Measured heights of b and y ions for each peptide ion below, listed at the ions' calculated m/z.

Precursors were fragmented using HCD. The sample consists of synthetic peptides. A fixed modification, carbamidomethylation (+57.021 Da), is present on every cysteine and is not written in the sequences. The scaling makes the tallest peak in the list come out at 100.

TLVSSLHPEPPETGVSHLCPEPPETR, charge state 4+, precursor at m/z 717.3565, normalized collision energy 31
    175.119:3 "y1+"
    215.139:67 "b2+"
    276.167:17 "y2+"
    300.161:4 "y5++"
    314.207:5 "b3+"
    493.224:2 "y8++"
    502.262:4 "y4+"
    599.315:45 "y5+"
    618.296:9 "y10++"
    634.972:15 "y17+++"
    661.812:8 "y11++"
    710.337:4 "y19+++"
    728.357:4 "y6+"
    738.414:2 "b7+"
    756.023:12 "y20+++"
    756.704:5 "b21+++"
    790.380:9 "y14++"
    822.729:4 "y22+++"
    825.410:41 "y7+"
    851.739:38 "y23+++"
    854.902:4 "y15++"
    884.762:97 "y24+++"
    903.428:8 "y16++"
    922.457:4 "y25+++"
    951.954:100 "y17++"
    964.510:4 "b9+"
    985.441:36 "y8+"
    1016.476:5 "y18++"
    1065.002:63 "y19++"
    1098.525:14 "y9+"
    1133.531:4 "y20++"
    1231.605:3 "b23++"
    1235.584:3 "y10+"
    1322.616:4 "y11+"
    1478.706:1 "y13+"

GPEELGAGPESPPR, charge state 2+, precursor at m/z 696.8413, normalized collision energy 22
    284.124:12 "b3+"
    369.224:33 "y3+"
    413.167:21 "b4+"
    456.257:12 "y4+"
    526.251:42 "b5+"
    583.272:12 "b6+"
    654.309:38 "b7+"
    682.352:33 "y6+"
    711.331:17 "b8+"
    739.373:71 "y7+"
    810.410:25 "y8+"
    867.432:100 "y9+"
    937.426:8 "b10+"
    980.516:25 "y10+"
    1024.458:17 "b11+"
    1109.559:8 "y11+"

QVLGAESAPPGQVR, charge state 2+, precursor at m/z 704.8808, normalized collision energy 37
    175.119:13 "y1+"
    228.134:24 "b2+"
    274.187:3 "y2+"
    341.218:8 "b3+"
    459.267:3 "y4+"
    556.320:12 "y5+"
    653.373:100 "y6+"
    724.410:23 "y7+"
    811.442:53 "y8+"
    940.485:32 "y9+"
    1011.522:16 "y10+"
    1068.543:56 "y11+"
    1181.627:51 "y12+"
    1280.696:2 "y13+"